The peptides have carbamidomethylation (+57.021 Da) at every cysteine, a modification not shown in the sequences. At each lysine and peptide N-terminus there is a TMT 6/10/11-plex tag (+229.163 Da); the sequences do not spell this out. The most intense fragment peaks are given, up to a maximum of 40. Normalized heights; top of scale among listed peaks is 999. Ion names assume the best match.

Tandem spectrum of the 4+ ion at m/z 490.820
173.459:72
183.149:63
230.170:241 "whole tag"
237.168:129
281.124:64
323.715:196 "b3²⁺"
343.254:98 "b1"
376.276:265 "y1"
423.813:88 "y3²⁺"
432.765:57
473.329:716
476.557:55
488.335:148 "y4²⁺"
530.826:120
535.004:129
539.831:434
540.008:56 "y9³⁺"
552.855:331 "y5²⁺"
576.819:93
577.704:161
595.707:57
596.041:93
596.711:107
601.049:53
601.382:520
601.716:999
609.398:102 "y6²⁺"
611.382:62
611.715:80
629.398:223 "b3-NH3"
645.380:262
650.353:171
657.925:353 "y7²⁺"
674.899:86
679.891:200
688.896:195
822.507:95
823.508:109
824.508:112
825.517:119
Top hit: LFRPIEELKK
Match confidence: 0.99
Molecular formula: C84[13C]12H161N18[15N]3O21
Calculated monoisotopic mass: 1959.2490 Da
Matched intensity: 28%
Precursor neutral mass: 1959.251 Da
Order not shown by the fragments: F2-R3, L8-K9

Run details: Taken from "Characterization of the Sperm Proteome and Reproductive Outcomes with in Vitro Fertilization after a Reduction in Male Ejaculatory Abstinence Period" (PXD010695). The analysed material came from Homo sapiens. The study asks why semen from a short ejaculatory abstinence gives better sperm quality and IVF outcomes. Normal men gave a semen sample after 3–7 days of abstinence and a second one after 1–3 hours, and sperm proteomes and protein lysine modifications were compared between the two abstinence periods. Experimental condition: material: sperm from semen; clinical group: normal. Digestion protease: trypsin. Data were collected with HCD fragmentation on Orbitrap Fusion.